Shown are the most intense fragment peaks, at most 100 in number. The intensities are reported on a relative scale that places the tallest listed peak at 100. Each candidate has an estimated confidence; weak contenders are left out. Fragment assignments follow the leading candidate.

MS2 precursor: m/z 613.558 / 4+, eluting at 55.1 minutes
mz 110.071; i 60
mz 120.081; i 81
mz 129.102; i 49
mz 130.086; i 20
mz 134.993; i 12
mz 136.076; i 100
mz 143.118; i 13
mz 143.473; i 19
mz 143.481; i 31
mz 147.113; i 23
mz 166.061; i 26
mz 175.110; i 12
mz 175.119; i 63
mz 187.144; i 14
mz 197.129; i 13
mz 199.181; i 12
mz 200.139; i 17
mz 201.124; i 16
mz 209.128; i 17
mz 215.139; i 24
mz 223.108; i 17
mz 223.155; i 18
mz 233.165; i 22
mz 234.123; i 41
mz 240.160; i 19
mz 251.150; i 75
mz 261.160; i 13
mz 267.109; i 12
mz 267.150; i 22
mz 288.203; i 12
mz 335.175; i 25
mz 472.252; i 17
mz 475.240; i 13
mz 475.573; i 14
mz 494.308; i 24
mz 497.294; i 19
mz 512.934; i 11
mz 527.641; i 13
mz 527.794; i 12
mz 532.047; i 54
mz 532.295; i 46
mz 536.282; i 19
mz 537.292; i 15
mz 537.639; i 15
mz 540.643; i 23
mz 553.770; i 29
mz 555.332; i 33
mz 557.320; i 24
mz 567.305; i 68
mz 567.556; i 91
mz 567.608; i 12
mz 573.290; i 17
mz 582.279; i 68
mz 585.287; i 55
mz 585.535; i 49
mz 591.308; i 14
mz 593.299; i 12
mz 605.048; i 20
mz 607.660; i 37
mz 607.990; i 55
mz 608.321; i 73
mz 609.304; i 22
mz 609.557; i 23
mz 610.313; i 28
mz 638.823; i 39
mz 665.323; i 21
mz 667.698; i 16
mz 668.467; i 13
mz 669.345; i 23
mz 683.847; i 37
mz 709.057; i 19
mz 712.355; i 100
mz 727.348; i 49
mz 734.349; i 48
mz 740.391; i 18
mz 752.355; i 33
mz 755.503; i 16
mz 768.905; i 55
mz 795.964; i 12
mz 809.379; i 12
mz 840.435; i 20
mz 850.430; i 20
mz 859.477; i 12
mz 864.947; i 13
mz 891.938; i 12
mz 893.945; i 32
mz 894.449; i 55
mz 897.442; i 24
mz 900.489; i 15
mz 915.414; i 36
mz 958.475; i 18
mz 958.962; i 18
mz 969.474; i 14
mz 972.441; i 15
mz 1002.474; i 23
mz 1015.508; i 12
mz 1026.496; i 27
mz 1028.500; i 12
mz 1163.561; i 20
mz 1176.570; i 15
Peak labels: 175.119 = y1 | 497.294 = y3 | 669.345 = y5 | 335.175 = y5 2+ | 1026.496 = y8 | 1163.561 = y9 | 582.279 = y9 2+ | 638.823 = y10 2+ | 712.355 = y11 2+ | 475.240 = y11 3+ | 768.905 = y12 2+ | 512.934 = y12 3+ | 850.430 = y13 2+ | 893.945 = y14 2+ | 958.475 = y15 2+ | 585.287 = y19 4+ | 251.150 = b2 | 536.282 = b5 | 665.323 = b6 | 752.355 = b7 | 915.414 = b8 | 1028.500 = b9 | 891.938 = b15 2+ | 223.155 = a2 | 609.304 = precursor-NH3 4+ | 110.071 = H immonium | 120.081 = F immonium | 136.076 = Y immonium | 475.573 = y11 3+ iso1 | 585.535 = y19 4+ iso1 | 609.557 = precursor-NH3 4+ iso1 | 894.449 = y14 2+ iso1
Peptide matches:
1. IHGDLESYIFLHELDGDK(cam)HR - 40%
2. IHGDLESYIFLHELDGDKH(cam)R - 35%
The site of the modification is ambiguous.
Observed mass: 2450.203 Da

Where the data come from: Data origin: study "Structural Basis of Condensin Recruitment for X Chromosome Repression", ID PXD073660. This sample is of Caenorhabditis elegans origin. The sample: treatment: BS3 cross-linking; dose: 0.5 mM BS3; extract: in-gel trypsin digest of cross-linked bands. Proteins were proteolysed with trypsin. Instrument of acquisition: Orbitrap Ascend.